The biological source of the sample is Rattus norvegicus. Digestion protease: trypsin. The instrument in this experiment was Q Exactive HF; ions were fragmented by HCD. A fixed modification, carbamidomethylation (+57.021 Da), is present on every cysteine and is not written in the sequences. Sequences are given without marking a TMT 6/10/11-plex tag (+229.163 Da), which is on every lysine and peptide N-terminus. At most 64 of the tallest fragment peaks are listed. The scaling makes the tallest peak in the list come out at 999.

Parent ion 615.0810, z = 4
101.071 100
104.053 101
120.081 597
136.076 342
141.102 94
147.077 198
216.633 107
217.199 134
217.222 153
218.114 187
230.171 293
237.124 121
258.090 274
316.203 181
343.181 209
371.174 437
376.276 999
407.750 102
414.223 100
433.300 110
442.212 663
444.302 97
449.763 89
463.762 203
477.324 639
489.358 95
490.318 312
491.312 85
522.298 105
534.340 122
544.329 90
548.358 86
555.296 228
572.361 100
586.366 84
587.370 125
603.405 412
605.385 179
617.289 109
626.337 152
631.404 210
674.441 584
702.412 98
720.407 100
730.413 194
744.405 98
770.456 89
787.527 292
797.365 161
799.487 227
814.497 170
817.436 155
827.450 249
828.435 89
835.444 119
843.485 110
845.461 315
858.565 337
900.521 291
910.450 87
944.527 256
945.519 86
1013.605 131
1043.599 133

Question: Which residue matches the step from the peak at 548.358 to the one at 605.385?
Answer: Observed difference: 57.027. Matching residue: glycine (G). Residue mass: 57.021.

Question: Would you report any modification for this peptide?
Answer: No, none to report.

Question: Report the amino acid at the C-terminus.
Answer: Lysine (K)

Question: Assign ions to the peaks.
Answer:
376.276	y1 +K
477.324	y2 +T
548.358	y3 +A
605.385	y4 +G
720.407	y5 +D
835.444	y6 +D
444.302	b2 +TI
572.361	b3 +Q
744.405	b5 +DG
845.461	b6 +T
944.527	b7 +V
1043.599	b8 +V
587.370	y4-H2O
702.412	y5-H2O
817.436	y6-H2O
827.450	b6-H2O
828.435	b6-NH3
101.071	Imm-Q
104.053	Imm-M
136.076	Imm-Y
230.171	cleaved tag

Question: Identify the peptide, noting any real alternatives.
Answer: TIQDGTVVLMATYDDGATK
How sure: secure

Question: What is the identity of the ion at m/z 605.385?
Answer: Identity of m/z 605.385: y4 - the last 4 residues (GATK), charge 1+.

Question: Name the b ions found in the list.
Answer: b2, b3, b5, b6, b7 and b8.

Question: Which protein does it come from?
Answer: Protein FAM3C (Fam3c, Q810F4), residues 138 to 156.